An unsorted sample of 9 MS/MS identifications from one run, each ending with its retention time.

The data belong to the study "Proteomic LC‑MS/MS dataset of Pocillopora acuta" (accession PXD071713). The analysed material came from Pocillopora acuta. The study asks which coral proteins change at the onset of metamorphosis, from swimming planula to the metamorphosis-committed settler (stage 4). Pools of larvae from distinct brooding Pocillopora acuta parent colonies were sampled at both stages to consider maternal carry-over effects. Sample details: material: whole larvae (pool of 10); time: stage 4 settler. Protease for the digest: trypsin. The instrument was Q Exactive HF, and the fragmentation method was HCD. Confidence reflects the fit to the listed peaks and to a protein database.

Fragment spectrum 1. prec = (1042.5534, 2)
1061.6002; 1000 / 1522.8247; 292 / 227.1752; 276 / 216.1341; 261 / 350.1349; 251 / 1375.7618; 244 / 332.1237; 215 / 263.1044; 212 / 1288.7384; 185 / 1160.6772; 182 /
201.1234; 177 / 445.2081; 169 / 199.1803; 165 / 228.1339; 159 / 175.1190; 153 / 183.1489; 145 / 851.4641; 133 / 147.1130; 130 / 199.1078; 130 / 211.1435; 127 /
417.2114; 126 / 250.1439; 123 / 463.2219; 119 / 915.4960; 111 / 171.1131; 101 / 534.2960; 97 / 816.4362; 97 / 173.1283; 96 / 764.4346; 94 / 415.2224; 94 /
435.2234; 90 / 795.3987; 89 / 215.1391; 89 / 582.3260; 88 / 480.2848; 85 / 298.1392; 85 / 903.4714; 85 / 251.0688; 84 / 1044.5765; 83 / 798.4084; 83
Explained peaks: [(147.11, "y1 +K"), (480.28, "y4 +SFV"), (764.43, "y7 +GNL"), (851.46, "y8 +S"), (1061.60, "y10 +PL"), (1160.68, "y11 +V"), (1288.74, "y13 +GA"), (1375.76, "y14 +S"), (1522.82, "y15 +F"), (263.10, "b2 +FD"), (350.13, "b3 +S"), (463.22, "b4 +L"), (1044.58, "y10-NH3"), (332.12, "b3-H2O"), (445.21, "b4-H2O"), (435.22, "a4"), (171.11, "internal AV"), (173.13, "internal SL-CO"), (183.15, "internal PL-CO"), (201.12, "internal SL"), (211.14, "internal PL"), (228.13, "internal NL"), (415.22, "internal DSLV"), (582.33, "internal PLSGNL")]
Best match: FDSLVFSGAVPLSGNLSFVK (high, 99%)
tR = 49.0 min

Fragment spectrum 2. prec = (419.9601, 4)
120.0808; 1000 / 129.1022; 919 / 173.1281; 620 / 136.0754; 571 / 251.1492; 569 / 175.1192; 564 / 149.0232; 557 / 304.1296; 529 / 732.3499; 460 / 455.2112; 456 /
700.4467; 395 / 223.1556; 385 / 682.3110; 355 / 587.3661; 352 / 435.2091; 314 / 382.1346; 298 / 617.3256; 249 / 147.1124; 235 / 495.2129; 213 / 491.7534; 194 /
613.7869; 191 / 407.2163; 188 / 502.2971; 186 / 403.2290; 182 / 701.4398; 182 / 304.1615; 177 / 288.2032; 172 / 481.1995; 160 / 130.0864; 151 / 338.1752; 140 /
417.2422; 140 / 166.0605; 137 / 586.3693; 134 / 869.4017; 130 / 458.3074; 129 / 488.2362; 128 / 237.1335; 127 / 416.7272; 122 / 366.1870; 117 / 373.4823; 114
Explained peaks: [(175.12, "y1 +R"), (304.16, "y2 +E"), (403.23, "y3 +V"), (502.30, "y4 +V"), (617.33, "y5 +D"), (732.35, "y6 +D"), (869.40, "y7 +H"), (435.21, "y7++"), (491.75, "y8++ +I"), (613.79, "y10++ +ED"), (682.31, "y11++ +H"), (455.21, "y11+++"), (488.24, "y12+++ +V"), (382.13, "internal HED")]
Best match: LTVHEDIHDDVVER (high, 99%)
tR = 21.3 min

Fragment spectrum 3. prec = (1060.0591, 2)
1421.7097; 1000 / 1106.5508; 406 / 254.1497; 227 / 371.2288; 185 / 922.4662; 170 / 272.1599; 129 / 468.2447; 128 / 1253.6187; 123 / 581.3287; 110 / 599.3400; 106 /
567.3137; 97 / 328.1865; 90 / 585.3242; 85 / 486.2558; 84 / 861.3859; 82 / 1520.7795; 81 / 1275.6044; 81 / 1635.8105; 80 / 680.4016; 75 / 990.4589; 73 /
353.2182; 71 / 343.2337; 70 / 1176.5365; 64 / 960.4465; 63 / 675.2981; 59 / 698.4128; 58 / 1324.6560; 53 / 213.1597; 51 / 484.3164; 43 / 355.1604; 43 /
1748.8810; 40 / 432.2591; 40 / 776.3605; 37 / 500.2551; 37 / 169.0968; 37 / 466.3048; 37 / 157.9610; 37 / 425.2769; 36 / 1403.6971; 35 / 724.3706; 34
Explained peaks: [(432.26, "y3 +WVK"), (724.37, "y5 +YE"), (922.47, "y7 +PT"), (1106.55, "y9 +PS"), (1253.62, "y10 +F"), (1324.66, "y11 +A"), (1421.71, "y12 +P"), (1520.78, "y13 +V"), (1635.81, "y14 +D"), (1748.88, "y15 +L"), (272.16, "b3 +GTI"), (371.23, "b4 +V"), (484.32, "b5 +L"), (599.34, "b6 +D"), (698.41, "b7 +V"), (1403.70, "y12-H2O"), (254.15, "b3-H2O"), (353.22, "b4-H2O"), (466.30, "b5-H2O"), (581.33, "b6-H2O"), (680.40, "b7-H2O"), (343.23, "a4"), (169.10, "internal PA"), (213.16, "internal IV"), (328.19, "internal VLD"), (675.30, "internal PSPTYE"), (776.36, "internal PTYEWV")]
Best match: GTIVLDVPAFPSPTYEWVK (high, 99%)
tR = 48.6 min

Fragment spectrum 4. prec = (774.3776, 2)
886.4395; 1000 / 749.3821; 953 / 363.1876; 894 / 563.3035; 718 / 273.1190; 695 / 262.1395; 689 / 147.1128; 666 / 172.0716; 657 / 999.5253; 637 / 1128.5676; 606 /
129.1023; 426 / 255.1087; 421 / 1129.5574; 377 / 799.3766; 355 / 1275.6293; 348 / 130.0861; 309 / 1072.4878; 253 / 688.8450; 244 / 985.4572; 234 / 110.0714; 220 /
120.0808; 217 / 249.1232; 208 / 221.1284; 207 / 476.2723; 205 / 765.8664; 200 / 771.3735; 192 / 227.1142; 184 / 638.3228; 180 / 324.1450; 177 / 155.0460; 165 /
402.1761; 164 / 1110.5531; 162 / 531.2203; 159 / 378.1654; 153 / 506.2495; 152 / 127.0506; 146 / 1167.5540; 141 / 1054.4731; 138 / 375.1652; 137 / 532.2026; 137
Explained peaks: [(147.11, "y1 +K"), (262.14, "y2 +D"), (363.19, "y3 +T"), (476.27, "y4 +I"), (563.30, "y5 +S"), (749.38, "y6 +W"), (886.44, "y7 +H"), (999.53, "y8 +L"), (1128.57, "y9 +E"), (1275.63, "y10 +F"), (638.32, "y10++"), (688.85, "y11++ +T"), (172.07, "b2 +GN"), (273.12, "b3 +T"), (799.38, "b7"), (985.46, "b8 +W"), (1072.49, "b9 +S"), (129.10, "y1-H2O"), (130.09, "y1-NH3"), (1110.55, "y9-H2O"), (155.05, "b2-NH3"), (255.11, "b3-H2O"), (402.18, "b4-H2O"), (531.22, "b5-H2O"), (532.20, "b5-NH3"), (1054.47, "b9-H2O"), (1167.55, "b10-H2O"), (771.37, "a7"), (765.87, "p-NH3++"), (221.13, "internal TF-CO"), (249.12, "internal TF"), (324.15, "internal HW"), (378.17, "internal TFE"), (110.07, "H immonium"), (120.08, "F immonium")]
Best match: GNTFELHWSITDK (high, 99%)
tR = 34.0 min

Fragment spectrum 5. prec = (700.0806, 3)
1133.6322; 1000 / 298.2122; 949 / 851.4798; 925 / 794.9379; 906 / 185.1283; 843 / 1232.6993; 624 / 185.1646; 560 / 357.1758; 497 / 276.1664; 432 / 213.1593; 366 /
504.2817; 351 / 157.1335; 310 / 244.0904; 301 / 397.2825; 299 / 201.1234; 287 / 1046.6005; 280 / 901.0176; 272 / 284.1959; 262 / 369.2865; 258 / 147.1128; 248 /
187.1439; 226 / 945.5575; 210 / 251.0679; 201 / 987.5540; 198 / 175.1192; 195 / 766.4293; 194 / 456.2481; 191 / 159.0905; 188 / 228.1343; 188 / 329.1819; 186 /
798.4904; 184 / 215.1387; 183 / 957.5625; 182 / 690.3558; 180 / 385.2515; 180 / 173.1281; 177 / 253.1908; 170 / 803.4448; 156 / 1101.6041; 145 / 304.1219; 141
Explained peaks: [(147.11, "y1 +K"), (798.49, "y7"), (945.56, "y8 +F"), (1046.60, "y9 +T"), (1133.63, "y10 +S"), (1232.70, "y11 +V"), (766.43, "y14++ +GEI"), (794.94, "y15++ +G"), (851.48, "y16++ +L"), (901.02, "y17++ +V"), (957.56, "y18++ +L"), (185.13, "b2 +LA"), (298.21, "b3 +L"), (397.28, "b4 +V"), (157.13, "a2"), (369.29, "a4"), (185.16, "internal LV-CO"), (213.16, "internal LV"), (228.13, "internal LGG"), (284.20, "internal ALV"), (357.18, "internal LGGE")]
Best match: LALVLGGEIVSTFGRPELVK (high, 99%)
tR = 45.4 min

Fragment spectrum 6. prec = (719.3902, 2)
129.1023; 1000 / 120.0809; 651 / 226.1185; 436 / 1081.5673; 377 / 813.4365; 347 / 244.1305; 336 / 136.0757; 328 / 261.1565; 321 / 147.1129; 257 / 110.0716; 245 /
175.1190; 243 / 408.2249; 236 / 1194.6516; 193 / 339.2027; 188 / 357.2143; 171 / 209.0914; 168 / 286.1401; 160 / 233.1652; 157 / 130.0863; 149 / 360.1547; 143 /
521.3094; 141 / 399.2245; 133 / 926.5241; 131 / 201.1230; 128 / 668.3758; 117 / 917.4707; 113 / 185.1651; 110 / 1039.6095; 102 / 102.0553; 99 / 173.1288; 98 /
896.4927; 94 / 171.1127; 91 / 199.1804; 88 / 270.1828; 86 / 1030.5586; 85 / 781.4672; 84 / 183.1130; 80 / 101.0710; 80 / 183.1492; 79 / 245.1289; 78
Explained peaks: [(147.11, "y1 +K"), (261.16, "y2 +N"), (408.22, "y3 +F"), (521.31, "y4 +L"), (668.38, "y5 +F"), (781.47, "y6 +L"), (896.49, "y7 +D"), (1081.57, "y9 +GQ"), (1194.65, "y10 +L"), (244.13, "b2 +DK"), (357.21, "b3 +L"), (917.47, "b8"), (1030.56, "b9 +L"), (129.10, "y1-H2O"), (130.09, "y1-NH3"), (226.12, "b2-H2O"), (339.20, "b3-H2O"), (171.11, "internal LG"), (101.07, "Q immonium"), (120.08, "F immonium")]
Best match: DKLGQDLFLFNK (high, 99%)
tR = 37.4 min

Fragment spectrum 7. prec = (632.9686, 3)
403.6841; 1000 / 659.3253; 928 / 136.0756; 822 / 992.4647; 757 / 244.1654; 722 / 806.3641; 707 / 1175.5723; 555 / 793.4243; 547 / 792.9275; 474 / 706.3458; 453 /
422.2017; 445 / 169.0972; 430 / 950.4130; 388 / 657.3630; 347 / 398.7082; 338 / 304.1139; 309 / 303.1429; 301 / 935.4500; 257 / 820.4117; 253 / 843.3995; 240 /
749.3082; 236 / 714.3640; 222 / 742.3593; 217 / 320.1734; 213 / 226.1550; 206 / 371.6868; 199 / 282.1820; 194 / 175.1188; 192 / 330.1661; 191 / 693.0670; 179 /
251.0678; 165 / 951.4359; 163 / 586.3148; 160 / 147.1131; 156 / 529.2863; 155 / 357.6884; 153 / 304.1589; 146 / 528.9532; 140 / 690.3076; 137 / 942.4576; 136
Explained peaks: [(147.11, "y1 +K"), (244.17, "y2 +P"), (586.31, "y5 +ENV"), (657.36, "y6 +A"), (820.41, "y7 +Y"), (935.45, "y8 +D"), (992.46, "y9 +G"), (320.17, "b2 +YR"), (659.33, "b6"), (330.17, "b6++"), (806.36, "b7 +M[Oxidation]"), (403.68, "b7++"), (226.16, "y2-H2O"), (303.14, "b2-NH3"), (742.36, "b7-CH4SO"), (169.10, "internal PA"), (136.08, "Y immonium")]
Best match: YRPAGNM[Oxidation]VGDYAENVPK (high, 99%)
tR = 22.2 min

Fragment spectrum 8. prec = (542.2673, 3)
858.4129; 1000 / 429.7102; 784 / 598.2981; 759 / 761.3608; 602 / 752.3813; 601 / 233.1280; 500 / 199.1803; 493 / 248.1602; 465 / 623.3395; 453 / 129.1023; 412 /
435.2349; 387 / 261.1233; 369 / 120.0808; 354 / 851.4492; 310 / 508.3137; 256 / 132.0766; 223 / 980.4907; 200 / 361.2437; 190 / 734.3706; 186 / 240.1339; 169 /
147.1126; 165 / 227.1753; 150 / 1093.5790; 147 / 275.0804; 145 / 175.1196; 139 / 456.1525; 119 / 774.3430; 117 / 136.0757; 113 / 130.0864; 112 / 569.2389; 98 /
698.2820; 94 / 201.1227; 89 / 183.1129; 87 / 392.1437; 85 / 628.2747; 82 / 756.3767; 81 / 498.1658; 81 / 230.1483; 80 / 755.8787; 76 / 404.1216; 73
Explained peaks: [(147.11, "y1 +K"), (248.16, "y2 +T"), (361.24, "y3 +L"), (508.31, "y4 +F"), (623.34, "y5 +D"), (752.38, "y6 +E"), (851.45, "y7 +V"), (980.49, "y8 +E"), (1093.58, "y9 +I"), (755.88, "y12++ +C[Carbamidomethyl]EK"), (275.08, "b2 +NC[Carbamidomethyl]"), (404.12, "b3 +E"), (774.34, "b6 +KIE"), (129.10, "y1-H2O"), (130.09, "y1-NH3"), (230.15, "y2-H2O"), (734.37, "y6-H2O"), (628.27, "b5-NH3"), (392.14, "internal EDF"), (120.08, "F immonium"), (756.38, "y12++ isotope")]
Best match: NC[Carbamidomethyl]EKIEVEDFLTK (high, 99%)
tR = 31.7 min

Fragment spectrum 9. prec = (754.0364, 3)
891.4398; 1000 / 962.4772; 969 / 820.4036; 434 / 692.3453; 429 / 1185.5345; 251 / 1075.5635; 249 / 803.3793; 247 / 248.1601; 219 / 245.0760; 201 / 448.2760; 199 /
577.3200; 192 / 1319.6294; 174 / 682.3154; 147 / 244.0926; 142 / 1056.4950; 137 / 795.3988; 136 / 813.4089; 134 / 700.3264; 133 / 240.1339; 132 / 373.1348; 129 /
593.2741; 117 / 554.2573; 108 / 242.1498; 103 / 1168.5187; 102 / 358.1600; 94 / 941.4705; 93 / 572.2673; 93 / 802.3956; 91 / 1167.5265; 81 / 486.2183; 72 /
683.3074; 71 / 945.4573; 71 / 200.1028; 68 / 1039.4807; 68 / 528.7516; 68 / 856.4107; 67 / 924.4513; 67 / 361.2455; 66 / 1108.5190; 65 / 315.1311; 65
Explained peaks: [(248.16, "y2 +TK"), (361.25, "y3 +I"), (448.28, "y4 +S"), (577.32, "y5 +E"), (692.35, "y6 +D"), (820.40, "y7 +Q"), (891.44, "y8 +A"), (962.48, "y9 +A"), (1075.56, "y10 +L"), (1319.63, "y12 +DE"), (572.27, "b5"), (700.33, "b6 +Q"), (813.41, "b7 +L"), (941.47, "b8 +Q"), (1056.50, "b9 +D"), (528.75, "b9++"), (1185.53, "b10 +E"), (593.27, "b10++"), (802.40, "y7-H2O"), (803.38, "y7-NH3"), (945.46, "y9-NH3"), (240.13, "b2-H2O"), (554.26, "b5-H2O"), (682.32, "b6-H2O"), (795.40, "b7-H2O"), (1167.53, "b10-H2O"), (1168.52, "b10-NH3"), (200.10, "internal AQ"), (242.15, "internal QL"), (244.09, "internal QD"), (245.08, "internal DE"), (315.13, "internal NAE"), (358.16, "internal DEL"), (373.13, "internal QDE"), (486.22, "internal LQDE")]
Best match: EKNAEQLQDELAAQDESITK (high, 99%)
tR = 26.9 min